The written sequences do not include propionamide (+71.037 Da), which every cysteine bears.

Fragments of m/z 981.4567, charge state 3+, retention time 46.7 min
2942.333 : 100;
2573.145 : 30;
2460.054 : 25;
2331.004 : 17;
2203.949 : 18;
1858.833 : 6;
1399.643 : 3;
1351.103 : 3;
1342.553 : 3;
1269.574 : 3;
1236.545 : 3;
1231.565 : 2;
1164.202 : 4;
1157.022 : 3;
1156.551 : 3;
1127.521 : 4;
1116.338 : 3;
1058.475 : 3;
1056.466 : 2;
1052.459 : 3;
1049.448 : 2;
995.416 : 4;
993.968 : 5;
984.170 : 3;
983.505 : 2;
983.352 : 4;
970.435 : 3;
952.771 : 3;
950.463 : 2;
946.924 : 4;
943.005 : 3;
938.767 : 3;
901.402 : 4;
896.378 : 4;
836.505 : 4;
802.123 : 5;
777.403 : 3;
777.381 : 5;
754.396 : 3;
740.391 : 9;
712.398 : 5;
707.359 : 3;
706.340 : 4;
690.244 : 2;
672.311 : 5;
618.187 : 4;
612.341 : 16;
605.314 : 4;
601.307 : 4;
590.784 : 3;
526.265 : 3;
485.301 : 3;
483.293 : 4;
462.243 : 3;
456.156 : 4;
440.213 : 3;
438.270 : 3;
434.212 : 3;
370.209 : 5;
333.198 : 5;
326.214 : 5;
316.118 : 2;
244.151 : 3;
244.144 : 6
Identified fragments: 706.340: y7, 777.381: y8, 1058.475: y19 2+, 2331.004: y21, 2460.054: y22, 2573.145: y23, 1351.103: y24 2+, 938.767: y25 3+, 370.209: b4, 483.293: b5, 612.341: b6, 740.391: b7, 946.924: b17 2+, 1049.448: y19-H2O 2+, 1157.022: y21-H2O 2+, 1269.574: b12-H2O, 712.398: a7, 2942.333: precursor
Match: GALQIEQSEESDQGKYECVATNSAGTR (0.90)
Precursor mass error: +4.2 ppm | From protein: Receptor-type tyrosine-protein phosphatase delta (PTPRD, P23468) | Residues: 190-216 | Organism: Homo sapiens | Neutral mass: 2941.348 Da

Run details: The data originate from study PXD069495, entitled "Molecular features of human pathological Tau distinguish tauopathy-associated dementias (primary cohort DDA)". The specimen is from Homo sapiens. Cortex homogenised, sarkosyl-insoluble fraction isolated by ultracentrifugation, FASP trypsin digestion with acrylamide alkylation, C18 desalting; nanoElute C18 90 min gradient on timsTOF Pro in DDA-PASEF mode. Experimental condition: material: cerebral cortex; clinical group: Alzheimer disease; extract: sarkosyl-insoluble fraction. Peptides were produced with trypsin as the protease. Spectrometer: timsTOF Pro.